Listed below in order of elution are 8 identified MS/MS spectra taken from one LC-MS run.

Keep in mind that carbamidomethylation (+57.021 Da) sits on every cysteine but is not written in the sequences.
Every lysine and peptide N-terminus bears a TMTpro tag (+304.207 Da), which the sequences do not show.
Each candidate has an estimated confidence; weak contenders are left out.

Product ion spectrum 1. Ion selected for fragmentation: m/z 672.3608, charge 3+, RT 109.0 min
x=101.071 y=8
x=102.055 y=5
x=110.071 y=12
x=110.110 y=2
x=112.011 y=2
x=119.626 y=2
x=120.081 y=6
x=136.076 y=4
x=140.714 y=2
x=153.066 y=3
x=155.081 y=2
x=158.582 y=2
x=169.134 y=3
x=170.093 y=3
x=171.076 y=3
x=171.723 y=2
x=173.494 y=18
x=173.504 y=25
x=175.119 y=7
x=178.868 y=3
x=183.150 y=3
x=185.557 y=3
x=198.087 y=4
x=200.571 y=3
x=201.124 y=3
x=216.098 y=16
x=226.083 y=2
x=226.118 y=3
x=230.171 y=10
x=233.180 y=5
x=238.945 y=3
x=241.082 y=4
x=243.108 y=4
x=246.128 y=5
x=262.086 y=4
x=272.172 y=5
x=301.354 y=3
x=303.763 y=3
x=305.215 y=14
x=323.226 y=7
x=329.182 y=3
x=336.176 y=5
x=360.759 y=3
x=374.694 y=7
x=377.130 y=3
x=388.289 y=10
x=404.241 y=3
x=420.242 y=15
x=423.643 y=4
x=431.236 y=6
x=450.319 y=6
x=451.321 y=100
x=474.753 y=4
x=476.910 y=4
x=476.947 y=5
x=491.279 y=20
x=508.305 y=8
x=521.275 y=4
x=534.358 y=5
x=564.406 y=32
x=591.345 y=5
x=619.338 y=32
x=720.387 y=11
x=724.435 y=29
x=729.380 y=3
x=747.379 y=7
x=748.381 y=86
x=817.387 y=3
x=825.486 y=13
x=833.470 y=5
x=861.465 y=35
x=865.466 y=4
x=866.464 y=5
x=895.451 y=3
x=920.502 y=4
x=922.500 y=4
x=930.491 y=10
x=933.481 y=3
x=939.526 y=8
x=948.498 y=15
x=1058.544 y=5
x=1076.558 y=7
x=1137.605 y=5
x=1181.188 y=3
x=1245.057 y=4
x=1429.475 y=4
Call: DAQELSQNTCIK
Confidence: firm, 99%
Modifications: only the fixed ones
Chemical formula: C72[13C]14H145N19[15N]4O29S
Protein's organism: Mus musculus
Observed mass: 2014.061 Da
Fragment assignments:
101.07	Q immonium
102.06	E immonium
198.09	int SQ-H2O
201.12	int LS
216.10	int SQ
243.11	int QN
262.09	int TC
305.22	whole tag
329.18	int LSQ
404.24	y4-H2O^2
420.24	b1
451.32	y1
491.28	b2
564.41	y2
591.35	a3
619.34	b3
720.39	a4
724.44	y3
748.38	b4
825.49	y4
833.47	a5
861.47	b5
920.50	a6
922.50	y5-NH3
930.49	b6-H2O
939.53	y5
948.50	b6
1058.54	b7-H2O
1076.56	b7

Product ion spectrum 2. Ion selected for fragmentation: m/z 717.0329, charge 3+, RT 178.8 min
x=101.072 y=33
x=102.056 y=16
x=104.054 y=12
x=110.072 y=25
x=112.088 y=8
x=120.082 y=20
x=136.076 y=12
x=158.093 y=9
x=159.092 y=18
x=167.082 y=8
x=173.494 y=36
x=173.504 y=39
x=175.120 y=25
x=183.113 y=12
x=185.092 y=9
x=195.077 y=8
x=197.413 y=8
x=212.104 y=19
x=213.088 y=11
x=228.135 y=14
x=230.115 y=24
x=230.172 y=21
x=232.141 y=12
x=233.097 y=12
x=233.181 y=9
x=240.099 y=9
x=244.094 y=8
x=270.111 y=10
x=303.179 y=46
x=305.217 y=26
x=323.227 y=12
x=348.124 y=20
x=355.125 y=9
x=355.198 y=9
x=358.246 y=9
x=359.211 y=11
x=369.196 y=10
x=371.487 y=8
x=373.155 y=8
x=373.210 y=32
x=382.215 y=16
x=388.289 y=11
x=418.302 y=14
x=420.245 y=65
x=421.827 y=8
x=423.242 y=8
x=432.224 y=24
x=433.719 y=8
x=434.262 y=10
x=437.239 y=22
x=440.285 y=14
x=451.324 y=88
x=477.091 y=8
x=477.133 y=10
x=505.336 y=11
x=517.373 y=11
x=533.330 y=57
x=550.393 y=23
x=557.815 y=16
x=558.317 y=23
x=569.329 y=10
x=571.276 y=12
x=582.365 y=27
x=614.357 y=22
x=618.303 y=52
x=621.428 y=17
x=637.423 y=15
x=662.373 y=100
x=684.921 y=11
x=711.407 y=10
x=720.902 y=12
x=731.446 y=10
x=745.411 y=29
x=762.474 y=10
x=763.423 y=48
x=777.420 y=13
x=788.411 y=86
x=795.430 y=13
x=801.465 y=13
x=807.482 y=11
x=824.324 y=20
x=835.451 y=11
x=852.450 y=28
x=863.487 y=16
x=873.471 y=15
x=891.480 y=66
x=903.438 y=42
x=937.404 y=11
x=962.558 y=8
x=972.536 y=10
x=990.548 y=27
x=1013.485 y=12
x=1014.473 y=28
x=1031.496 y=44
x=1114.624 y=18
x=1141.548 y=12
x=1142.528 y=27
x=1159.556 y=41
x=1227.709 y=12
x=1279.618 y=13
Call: DIETQVQQDGLWEAGR
Confidence: firm, 99%
Modifications: only the fixed ones
Chemical formula: C86[13C]7H146N24[15N]2O32
Protein's organism: Mus musculus
Observed mass: 2148.077 Da
Fragment assignments:
101.07	Q immonium
102.06	E immonium
112.09	R-NH3 immonium
158.09	y1-NH3
159.09	W immonium
175.12	y1
212.10	int TQ-H2O
228.14	int QV
230.12	int TQ
232.14	y2
244.09	int QD
303.18	y3
305.22	whole tag
420.25	b1
432.22	y4
505.34	a2
533.33	b2
571.28	y10-H2O^2
618.30	y5
662.37	b3
745.41	b4-H2O
763.42	b4
788.41	y7
863.49	a5
873.47	b5-H2O
891.48	b5
903.44	y8
962.56	a6
972.54	b6-H2O
990.55	b6
1013.49	y9-H2O
1014.47	y9-NH3
1031.50	y9
1141.55	y10-H2O
1142.53	y10-NH3
1159.56	y10

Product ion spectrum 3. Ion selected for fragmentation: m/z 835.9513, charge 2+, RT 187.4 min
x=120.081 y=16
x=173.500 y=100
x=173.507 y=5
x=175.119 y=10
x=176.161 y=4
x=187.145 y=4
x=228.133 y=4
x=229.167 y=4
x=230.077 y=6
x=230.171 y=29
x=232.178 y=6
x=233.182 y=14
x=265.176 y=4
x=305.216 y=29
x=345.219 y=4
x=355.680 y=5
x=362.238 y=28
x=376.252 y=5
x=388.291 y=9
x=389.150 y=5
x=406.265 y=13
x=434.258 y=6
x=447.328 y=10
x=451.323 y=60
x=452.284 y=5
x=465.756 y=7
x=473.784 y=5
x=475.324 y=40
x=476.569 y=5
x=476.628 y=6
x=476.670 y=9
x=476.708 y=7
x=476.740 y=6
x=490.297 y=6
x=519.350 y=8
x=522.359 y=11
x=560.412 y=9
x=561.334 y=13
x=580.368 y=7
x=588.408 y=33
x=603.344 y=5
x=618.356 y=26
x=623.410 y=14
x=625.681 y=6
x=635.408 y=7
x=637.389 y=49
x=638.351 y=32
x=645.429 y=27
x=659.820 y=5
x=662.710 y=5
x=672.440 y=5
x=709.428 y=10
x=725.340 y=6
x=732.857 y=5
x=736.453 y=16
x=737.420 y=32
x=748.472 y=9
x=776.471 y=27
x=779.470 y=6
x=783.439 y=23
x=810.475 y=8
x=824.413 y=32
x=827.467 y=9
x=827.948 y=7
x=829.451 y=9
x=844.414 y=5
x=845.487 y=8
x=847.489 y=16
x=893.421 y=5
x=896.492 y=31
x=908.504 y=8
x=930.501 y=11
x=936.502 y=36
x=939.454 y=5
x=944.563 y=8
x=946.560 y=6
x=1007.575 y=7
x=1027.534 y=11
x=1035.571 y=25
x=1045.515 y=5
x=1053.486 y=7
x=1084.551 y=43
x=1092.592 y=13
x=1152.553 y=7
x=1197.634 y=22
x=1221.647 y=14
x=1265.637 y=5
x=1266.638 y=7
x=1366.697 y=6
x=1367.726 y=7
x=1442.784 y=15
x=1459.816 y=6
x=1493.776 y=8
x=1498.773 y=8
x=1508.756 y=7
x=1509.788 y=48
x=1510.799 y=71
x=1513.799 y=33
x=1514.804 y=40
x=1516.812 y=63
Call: TIVNDVFQGSMR
Confidence: good, 90%
Modifications: only the fixed ones
Chemical formula: C66[13C]7H120N18[15N]2O22S
Protein's organism: Mus musculus
Observed mass: 1669.888 Da
Fragment assignments:
120.08	F immonium
175.12	y1
305.22	whole tag
406.27	b1
519.35	b2
725.34	y6
824.41	y7
847.49	b5
946.56	b6
1053.49	y9
1152.55	y10
1265.64	y11
1266.64	y11 isotope
Further peaks fit a co-eluting peptide: GLLGMCVGEK [z=2] - y1 451.32, b2 475.32, y2 580.37, b3 588.41, y3 637.39, b4 645.43, y4 736.45, b5 776.47, y5 896.49, b6 936.50, y6 1027.53, b7 1035.57, y7 1084.55, b8 1092.59, y8 1197.63

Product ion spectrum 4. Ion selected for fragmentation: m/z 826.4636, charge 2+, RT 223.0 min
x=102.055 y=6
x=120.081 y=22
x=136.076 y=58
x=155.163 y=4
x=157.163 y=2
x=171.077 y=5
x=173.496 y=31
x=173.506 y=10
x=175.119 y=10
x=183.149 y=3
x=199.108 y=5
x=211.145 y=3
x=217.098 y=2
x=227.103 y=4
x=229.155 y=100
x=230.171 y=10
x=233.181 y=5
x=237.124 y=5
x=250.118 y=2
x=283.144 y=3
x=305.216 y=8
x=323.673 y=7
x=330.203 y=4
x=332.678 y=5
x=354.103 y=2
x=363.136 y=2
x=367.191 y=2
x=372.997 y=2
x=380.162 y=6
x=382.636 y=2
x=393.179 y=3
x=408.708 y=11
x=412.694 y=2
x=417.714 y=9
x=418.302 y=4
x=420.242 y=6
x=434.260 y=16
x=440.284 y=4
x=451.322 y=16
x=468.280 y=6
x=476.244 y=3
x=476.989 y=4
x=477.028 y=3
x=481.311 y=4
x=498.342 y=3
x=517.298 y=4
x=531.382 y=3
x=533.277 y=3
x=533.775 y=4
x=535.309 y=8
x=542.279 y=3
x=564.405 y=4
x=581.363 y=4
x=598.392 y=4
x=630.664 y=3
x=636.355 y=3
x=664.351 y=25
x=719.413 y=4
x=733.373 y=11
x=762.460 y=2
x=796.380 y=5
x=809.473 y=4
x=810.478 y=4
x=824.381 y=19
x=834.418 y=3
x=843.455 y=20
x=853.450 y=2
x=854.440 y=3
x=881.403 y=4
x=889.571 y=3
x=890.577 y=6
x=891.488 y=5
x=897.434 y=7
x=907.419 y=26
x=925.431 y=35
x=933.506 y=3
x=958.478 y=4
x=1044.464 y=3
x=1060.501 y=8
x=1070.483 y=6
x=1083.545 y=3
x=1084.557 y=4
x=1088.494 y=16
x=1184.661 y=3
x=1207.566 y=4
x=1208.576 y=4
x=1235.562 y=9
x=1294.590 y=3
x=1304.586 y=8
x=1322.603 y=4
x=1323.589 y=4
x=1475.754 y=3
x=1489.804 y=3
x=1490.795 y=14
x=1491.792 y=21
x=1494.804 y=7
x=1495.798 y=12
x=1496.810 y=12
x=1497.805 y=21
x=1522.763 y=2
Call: YLLDNCAPLLR
Confidence: good, 90%
Modifications: only the fixed ones
Chemical formula: C68[13C]7H123N17[15N]2O20S
Protein's organism: Mus musculus
Observed mass: 1650.913 Da
Fragment assignments:
136.08	Y immonium
175.12	y1
305.22	whole tag
440.28	a1
468.28	b1
481.31	y4-NH3
498.34	y4
581.36	b2
809.47	b4
843.46	y7
958.48	y8
1083.55	b6
1184.66	y10

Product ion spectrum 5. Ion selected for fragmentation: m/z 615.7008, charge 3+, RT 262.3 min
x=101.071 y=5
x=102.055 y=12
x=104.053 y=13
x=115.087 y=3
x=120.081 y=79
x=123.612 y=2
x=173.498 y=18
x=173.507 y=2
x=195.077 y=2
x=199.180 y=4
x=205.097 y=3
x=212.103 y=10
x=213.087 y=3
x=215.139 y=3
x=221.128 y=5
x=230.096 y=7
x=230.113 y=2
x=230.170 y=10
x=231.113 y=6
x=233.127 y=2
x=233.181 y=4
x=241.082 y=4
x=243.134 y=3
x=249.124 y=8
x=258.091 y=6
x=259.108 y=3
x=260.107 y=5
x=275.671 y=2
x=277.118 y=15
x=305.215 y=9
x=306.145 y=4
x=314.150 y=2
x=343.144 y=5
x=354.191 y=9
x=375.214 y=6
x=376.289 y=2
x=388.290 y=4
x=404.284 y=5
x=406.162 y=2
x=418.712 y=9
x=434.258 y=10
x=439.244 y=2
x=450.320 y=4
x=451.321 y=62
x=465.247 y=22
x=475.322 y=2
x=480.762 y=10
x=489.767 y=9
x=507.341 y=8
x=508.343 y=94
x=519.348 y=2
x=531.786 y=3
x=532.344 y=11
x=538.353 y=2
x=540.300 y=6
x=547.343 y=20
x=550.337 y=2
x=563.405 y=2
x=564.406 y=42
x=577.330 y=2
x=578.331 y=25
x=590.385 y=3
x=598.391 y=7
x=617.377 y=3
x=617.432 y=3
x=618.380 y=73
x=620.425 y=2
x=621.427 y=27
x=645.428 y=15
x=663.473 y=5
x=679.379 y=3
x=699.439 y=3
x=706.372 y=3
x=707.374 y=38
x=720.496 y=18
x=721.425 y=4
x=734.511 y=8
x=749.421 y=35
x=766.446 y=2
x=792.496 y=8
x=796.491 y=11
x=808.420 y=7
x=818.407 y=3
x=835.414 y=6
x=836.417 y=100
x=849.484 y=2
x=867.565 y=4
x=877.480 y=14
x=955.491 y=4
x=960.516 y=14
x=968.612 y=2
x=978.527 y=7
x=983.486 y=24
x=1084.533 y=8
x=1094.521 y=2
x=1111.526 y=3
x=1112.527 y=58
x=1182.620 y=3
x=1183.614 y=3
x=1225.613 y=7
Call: ELAMQTFGVLK
Confidence: firm, 99%
Modifications: only the fixed ones
Chemical formula: C72[13C]14H143N15[15N]4O22S
Protein's organism: Mus musculus
Observed mass: 1844.081 Da
Fragment assignments:
101.07	Q immonium
102.06	E immonium
104.05	M immonium
120.08	F immonium
305.22	whole tag
306.15	int TFG
434.26	b1
451.32	y1
519.35	a2
547.34	b2
564.41	y2
590.39	a3
618.38	b3
663.47	y3
720.50	y4
721.43	a4
749.42	b4
849.48	a5
867.57	y5
877.48	b5
960.52	b6-H2O
968.61	y6
978.53	b6
1182.62	b8
1183.61	b8 isotope
Further peaks fit a co-eluting peptide: CLEEFELLGK [z=3] - y2 508.34, b2 578.33, y3 621.43, b3 707.37, y4 734.51, b4 836.42, b5 983.49, b6 1112.53, b7 1225.61

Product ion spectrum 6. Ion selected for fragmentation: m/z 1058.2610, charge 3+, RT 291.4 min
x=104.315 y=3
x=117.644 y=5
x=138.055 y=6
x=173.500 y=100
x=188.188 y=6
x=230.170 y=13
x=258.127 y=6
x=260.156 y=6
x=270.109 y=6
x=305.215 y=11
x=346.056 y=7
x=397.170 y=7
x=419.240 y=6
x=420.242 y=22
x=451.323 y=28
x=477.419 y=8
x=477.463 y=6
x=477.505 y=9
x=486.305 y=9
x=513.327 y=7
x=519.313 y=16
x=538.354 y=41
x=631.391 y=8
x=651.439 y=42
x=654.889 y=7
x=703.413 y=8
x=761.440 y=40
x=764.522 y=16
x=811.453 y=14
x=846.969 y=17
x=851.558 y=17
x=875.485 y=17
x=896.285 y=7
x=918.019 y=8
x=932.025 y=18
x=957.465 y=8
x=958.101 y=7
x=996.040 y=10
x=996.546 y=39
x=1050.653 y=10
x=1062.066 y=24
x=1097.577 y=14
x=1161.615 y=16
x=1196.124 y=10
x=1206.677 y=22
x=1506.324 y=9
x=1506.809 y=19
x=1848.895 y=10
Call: DVLEPDKSEAGLEMAQSILSK
Confidence: firm, 99%
Modifications: only the fixed ones
Chemical formula: C120[13C]21H237N27[15N]6O45S
Protein's organism: Mus musculus
Observed mass: 3171.761 Da
Fragment assignments:
305.22	whole tag
420.24	b1
451.32	y1
519.31	b2
538.35	y2
651.44	y3
703.41	b7^2
761.44	b4
764.52	y4
811.45	b9^2
846.97	b10^2
851.56	y5
875.49	b11^2
932.03	b12^2
996.55	b13^2
1050.65	y7
1062.07	b14^2
1097.58	b15^2
1161.62	b16^2
1196.12	b17-H2O^2
1206.68	y17^2

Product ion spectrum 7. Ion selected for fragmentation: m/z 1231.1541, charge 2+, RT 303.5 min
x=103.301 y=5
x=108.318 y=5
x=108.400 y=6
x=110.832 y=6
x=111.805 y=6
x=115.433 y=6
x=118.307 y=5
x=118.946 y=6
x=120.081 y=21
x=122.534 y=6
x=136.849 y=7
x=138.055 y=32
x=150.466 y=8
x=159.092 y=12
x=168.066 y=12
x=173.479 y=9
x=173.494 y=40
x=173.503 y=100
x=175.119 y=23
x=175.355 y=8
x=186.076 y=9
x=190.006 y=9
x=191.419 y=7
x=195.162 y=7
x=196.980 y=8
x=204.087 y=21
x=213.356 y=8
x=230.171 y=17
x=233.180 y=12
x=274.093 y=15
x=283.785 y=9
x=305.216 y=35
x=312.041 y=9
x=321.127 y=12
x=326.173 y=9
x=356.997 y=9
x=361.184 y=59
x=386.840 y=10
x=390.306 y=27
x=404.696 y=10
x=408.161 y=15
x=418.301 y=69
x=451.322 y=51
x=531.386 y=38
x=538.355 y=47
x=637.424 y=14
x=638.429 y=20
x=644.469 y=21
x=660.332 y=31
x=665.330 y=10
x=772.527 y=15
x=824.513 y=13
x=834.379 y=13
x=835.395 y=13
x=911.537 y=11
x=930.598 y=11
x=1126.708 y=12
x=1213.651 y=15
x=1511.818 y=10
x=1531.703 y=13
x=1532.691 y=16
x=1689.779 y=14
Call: ILLQGTPVAQMTEDAIDGER
Confidence: good, 90%
Modifications: only the fixed ones
Chemical formula: C99[13C]7H178N26[15N]2O36S
Protein's organism: Bos taurus
Observed mass: 2460.294 Da
Fragment assignments:
175.12	y1
305.22	whole tag
361.18	y3
390.31	a1
418.30	b1
531.39	b2
644.47	b3
660.33	y6
772.53	b4
930.60	b6
1126.71	b8
1531.70	y14
1689.78	y16

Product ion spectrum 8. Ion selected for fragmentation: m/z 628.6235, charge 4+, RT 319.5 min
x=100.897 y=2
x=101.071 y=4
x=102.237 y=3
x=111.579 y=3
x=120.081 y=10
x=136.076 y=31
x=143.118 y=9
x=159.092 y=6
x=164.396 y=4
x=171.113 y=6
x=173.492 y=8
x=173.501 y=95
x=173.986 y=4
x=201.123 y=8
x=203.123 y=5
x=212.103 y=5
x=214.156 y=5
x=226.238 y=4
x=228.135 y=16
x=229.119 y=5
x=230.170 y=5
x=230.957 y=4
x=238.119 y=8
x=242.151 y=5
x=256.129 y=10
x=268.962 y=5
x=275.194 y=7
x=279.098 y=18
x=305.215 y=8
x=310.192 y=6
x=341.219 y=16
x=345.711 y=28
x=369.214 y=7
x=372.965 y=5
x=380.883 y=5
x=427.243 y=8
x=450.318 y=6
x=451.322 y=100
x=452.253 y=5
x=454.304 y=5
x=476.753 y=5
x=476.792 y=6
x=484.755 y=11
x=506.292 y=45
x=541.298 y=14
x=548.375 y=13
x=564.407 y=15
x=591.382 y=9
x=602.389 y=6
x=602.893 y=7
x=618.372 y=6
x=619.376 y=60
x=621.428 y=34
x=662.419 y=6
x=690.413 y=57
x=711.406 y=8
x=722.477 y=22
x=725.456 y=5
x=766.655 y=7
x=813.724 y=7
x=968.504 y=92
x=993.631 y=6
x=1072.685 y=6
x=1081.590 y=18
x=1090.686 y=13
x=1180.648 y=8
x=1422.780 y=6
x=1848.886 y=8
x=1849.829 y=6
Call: SNLAYDIVQLPTGLTGIK
Confidence: firm, 99%
Modifications: only the fixed ones
Chemical formula: C102[13C]14H193N23[15N]4O33
Protein's organism: Mus musculus
Observed mass: 2510.465 Da
Fragment assignments:
101.07	Q immonium
136.08	Y immonium
143.12	int GL-CO
171.11	int GL
201.12	int DI-CO
214.16	int QL-CO
228.14	int NL
229.12	int DI
238.12	int PTG-H2O
242.15	int QL
256.13	int PTG
279.10	int YD
305.22	whole tag
341.22	int IVQ
369.21	int LPTG
451.32	y1
454.30	int IVQL
506.29	b2
564.41	y2
591.38	a3
602.39	y9^2
602.89	y9^2 isotope
619.38	b3
621.43	y3
662.42	a4
690.41	b4
722.48	y4
968.50	b6
993.63	y7
1081.59	b7
1090.69	y8
1180.65	b8

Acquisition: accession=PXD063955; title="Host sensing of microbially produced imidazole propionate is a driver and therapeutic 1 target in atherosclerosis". Source species: Mus musculus. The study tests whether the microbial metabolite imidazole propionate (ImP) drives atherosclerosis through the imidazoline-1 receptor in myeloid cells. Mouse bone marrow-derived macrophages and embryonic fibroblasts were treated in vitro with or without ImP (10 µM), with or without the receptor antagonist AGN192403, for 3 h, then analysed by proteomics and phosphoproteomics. Digestion of the proteins employed trypsin. MS/MS on Orbitrap Fusion, fragmentation by HCD.